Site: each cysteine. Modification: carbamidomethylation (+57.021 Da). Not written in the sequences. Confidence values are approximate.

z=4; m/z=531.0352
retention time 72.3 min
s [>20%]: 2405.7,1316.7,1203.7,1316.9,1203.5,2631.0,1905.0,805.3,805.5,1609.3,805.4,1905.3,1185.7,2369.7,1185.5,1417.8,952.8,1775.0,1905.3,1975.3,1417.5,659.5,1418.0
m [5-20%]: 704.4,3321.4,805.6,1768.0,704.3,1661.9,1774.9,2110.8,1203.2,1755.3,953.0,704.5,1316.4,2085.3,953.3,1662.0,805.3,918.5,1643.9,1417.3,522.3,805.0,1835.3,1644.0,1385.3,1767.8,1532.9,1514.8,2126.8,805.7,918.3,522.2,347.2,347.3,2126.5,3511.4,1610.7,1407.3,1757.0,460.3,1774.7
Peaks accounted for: 347.2 y3 +LSK, 460.3 y4 +I, 704.4 y6 +DE, 805.3 y7 +T, 918.5 y8 +I, 1203.7 b12, 1316.7 b13 +I, 1417.8 b14 +T, 1532.9 b15 +D, 1661.9 b16 +E, 1775.0 b17 +I, 1975.3 b19 +LS, 1768.0 y17-H2O, 953.0 y18-H2O^2, 1185.7 b12-H2O, 1514.8 b15-H2O, 1643.9 b16-H2O, 1757.0 b17-H2O
Proposed peptide: VVHGGEISHSSIITDEILSK
Certainty: fairly confident, 90%
Theoretical neutral mass: 2120.1113 Da
Mass error: +0.2 ppm
Backbone bonds with an ion: 7 of 19
Precursor neutral mass: 2120.112 Da
Order taken from the database: V1-I12, L18-S19

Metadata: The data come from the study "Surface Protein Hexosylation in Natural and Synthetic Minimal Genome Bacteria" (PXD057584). The study's record names Mycoplasmoides genitalium G37 and Mycoplasma mycoides subsp. capri str. GM12. Conditions of this sample: strain: JCVI-Syn3A; material: membrane-enriched cell fraction; genotype: synthetic minimal genome; medium: SP4 medium with 3 mg/mL maltose; time: stationary phase; extract: trypsin/Lys-C digest, C18 cleanup. The proteins had been digested by trypsin. Tandem mass spectra were obtained on LTQ Orbitrap Velos Pro. Low-resolution MS/MS; allow 0.5 m/z on fragment masses.